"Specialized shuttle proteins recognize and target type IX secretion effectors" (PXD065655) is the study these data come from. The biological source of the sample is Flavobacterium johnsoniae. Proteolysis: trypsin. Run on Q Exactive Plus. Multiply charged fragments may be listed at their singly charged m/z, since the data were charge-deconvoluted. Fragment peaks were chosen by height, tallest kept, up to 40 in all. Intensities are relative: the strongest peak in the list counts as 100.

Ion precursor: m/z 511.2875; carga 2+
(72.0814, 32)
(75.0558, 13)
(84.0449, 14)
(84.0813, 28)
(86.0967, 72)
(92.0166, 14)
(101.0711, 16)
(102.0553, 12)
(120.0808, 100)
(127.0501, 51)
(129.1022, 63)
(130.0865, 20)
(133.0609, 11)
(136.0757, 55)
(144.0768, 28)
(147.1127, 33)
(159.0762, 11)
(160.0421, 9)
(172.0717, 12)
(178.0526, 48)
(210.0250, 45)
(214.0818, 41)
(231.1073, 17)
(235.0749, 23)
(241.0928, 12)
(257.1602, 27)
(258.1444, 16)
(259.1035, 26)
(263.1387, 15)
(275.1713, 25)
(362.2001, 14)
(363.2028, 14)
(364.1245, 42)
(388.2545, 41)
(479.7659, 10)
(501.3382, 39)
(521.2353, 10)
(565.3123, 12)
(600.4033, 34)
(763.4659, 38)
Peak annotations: 147.1127 [y1 +K], 275.1713 [y2 +Q], 388.2545 [y3 +I], 501.3382 [y4 +I], 600.4033 [y5 +V], 763.4659 [y6 +Y], 172.0717 [b1 +[Carbamidomethyl]-N], 259.1035 [b2 +S], 521.2353 [b4 +YV], 129.1022 [y1-H2O], 130.0865 [y1-NH3], 257.1602 [y2-H2O], 258.1444 [y2-NH3], 241.0928 [b2-H2O], 144.0768 [a1], 231.1073 [a2], 263.1387 [internal YV], 72.0814 [V immonium], 84.0449 [Q-NH3 immonium], 84.0813 [K-NH3 immonium], 86.0967 [L/I immonium], 101.0711 [Q immonium], 136.0757 [Y immonium]
Peptide call: [Carbamidomethyl]-NSYVIIQK, probability 85%
PTMs: carbamidomethylation on the N-terminus; Chemical formula: C46H76N12O14; Theoretical neutral mass: 1020.5604 Da; Intensity explained: 59%; Source protein: Large ribosomal subunit protein uL3 (rplC, A5FMY1); Organism: Flavobacterium johnsoniae; Measured neutral mass: 1020.560 Da; Order taken from the database: none